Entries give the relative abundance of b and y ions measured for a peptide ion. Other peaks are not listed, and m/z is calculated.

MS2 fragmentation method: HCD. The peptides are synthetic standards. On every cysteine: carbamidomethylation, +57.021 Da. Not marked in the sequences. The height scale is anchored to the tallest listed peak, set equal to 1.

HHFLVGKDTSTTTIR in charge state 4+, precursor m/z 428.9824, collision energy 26
175.119/0.13 y1
195.129/0.05 y3(2+)
211.600/0.01 b3(2+)
245.653/0.05 y4(2+)
268.142/0.13 b4(2+)
275.125/0.40 b2
288.203/0.28 y2
296.177/0.01 y5(2+)
317.677/0.04 b5(2+)
345.851/0.03 b9(3+)
346.187/0.04 b6(2+)
389.251/1.00 y3
422.194/0.46 b3
467.748/0.07 b8(2+)
490.298/0.81 y4
511.777/0.04 y9(2+)
518.272/0.12 b9(2+)
535.278/0.53 b4
540.288/0.24 y10(2+)
561.788/0.12 b10(2+)
589.822/0.30 y11(2+)
591.346/0.24 y5
612.312/0.05 b11(2+)
634.346/0.22 b5
646.364/0.01 y12(2+)
678.378/0.07 y6
691.367/0.07 b6
779.426/0.07 y7
894.453/0.13 y8
934.489/0.01 b8

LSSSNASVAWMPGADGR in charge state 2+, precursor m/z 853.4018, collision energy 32
175.119/0.11 y1
201.123/0.08 b2
232.140/0.41 y2
347.167/0.06 y3
475.226/0.05 y5
560.267/0.04 b6
572.279/1.00 y6
647.299/0.02 b7
703.319/0.43 y7
746.368/0.03 b8
889.398/0.54 y8
960.436/0.78 y9
1003.484/0.03 b10
1059.504/0.28 y10
1146.536/0.45 y11
1217.573/0.17 y12
1331.616/0.10 y13
1418.648/0.03 y14
1505.680/0.03 y15

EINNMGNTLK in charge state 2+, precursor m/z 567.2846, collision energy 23
147.113/0.22 y1
243.134/0.23 b2
260.197/0.11 y2
357.177/0.05 b3
361.245/0.11 y3
389.200/0.02 y7(2+)
446.221/0.26 y8(2+)
471.220/0.04 b4
475.287/0.09 y4
502.763/0.06 y9(2+)
532.309/1.00 y5
602.260/0.08 b5
663.349/0.37 y6
777.392/0.27 y7
891.435/0.75 y8

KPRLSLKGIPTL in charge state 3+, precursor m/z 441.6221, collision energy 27
132.102/0.93 y1
233.150/0.27 y2
330.202/0.40 y3
348.232/0.02 b6(2+)
412.279/0.07 b7(2+)
440.790/0.19 b8(2+)
495.340/0.01 b4
497.332/0.79 b9(2+)
545.858/0.24 b10(2+)
549.356/0.01 y10(2+)
596.382/1.00 b11(2+)
597.882/0.77 y11(2+)
695.456/0.07 b6
823.551/0.03 b7
880.573/0.03 b8
993.657/0.07 b9